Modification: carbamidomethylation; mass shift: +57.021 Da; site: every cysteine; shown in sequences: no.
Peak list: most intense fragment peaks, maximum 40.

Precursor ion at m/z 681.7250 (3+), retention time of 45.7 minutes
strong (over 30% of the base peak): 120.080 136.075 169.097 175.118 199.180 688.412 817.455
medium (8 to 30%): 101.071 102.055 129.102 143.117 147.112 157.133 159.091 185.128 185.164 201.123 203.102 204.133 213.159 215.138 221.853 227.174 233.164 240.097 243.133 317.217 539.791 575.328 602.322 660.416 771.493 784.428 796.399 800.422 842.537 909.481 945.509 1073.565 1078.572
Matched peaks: F immonium at 120.080, b6 at 688.412, b7 at 817.455, y3 at 317.217, y1-H2O at 129.102, b5 at 575.328, y8 at 842.537, Q immonium at 101.071, y1 at 147.112, E immonium at 102.055, a6 at 660.416, y2 at 204.133, b8 at 945.509, b7-NH3 at 800.422, b9 at 1073.565, y7 at 771.493
Rank 1: RLFTGLEQQQALELVLGK - 99%
Mods: none
Calculated mass: 2042.1524 Da
Precursor mass error: +0.4 ppm
Explained intensity: 46%
Observed mass: 2042.153 Da
Stretches of unproven order: R1-G5, L12-V15

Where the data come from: Enzyme: trypsin.